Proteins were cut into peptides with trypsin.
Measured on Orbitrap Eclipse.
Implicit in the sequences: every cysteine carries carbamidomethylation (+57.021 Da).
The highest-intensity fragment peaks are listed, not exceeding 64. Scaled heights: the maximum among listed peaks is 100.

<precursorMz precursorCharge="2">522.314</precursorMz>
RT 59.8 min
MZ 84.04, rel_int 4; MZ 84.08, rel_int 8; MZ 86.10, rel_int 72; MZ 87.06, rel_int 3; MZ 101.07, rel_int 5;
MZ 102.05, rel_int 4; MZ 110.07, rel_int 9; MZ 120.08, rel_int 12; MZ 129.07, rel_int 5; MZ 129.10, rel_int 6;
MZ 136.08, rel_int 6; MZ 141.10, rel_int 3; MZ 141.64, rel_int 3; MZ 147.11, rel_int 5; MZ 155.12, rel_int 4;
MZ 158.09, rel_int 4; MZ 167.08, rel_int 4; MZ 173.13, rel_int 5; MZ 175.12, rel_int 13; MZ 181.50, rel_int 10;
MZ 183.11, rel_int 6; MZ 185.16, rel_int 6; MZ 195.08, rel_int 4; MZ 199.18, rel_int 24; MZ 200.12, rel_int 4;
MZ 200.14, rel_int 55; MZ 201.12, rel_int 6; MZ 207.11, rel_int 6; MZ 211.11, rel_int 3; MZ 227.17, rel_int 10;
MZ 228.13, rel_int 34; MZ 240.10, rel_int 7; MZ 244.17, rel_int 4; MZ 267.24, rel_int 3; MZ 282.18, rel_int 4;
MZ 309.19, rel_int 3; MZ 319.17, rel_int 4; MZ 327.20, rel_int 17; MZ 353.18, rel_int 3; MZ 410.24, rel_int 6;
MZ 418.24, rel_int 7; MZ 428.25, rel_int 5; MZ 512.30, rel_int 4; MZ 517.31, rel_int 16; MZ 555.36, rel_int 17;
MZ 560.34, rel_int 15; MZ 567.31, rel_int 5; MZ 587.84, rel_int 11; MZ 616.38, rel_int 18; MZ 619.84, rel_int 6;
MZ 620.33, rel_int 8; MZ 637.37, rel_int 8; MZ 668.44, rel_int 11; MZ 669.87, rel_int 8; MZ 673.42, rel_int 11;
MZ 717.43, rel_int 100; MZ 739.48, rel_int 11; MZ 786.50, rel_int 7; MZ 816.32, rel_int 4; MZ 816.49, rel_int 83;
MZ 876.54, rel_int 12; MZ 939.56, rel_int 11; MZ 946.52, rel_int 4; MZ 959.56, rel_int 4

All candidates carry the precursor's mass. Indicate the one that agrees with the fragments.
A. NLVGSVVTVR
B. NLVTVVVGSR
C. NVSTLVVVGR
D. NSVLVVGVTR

Option B: NLVTVVVGSR. Matched fragment ions of the b and y series: 5 for A, 10 for B, 1 for C and 1 for D.

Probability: 0.99
Ions assigned:
- Imm-L/I, 86.10
- a1, 87.06
- y1-NH3, 158.09
- int(VT-CO), 173.13
- y1, 175.12
- int(VT-H2O), 183.11
- a2, 200.14
- int(VT), 201.12
- b2-NH3, 211.11
- b2, 228.13
- b3-H2O, 309.19
- y3, 319.17
- b3, 327.20
- b4-H2O, 410.24
- y4, 418.24
- b4, 428.25
- y5, 517.31
- y6, 616.38
- y7, 717.43
- y8, 816.49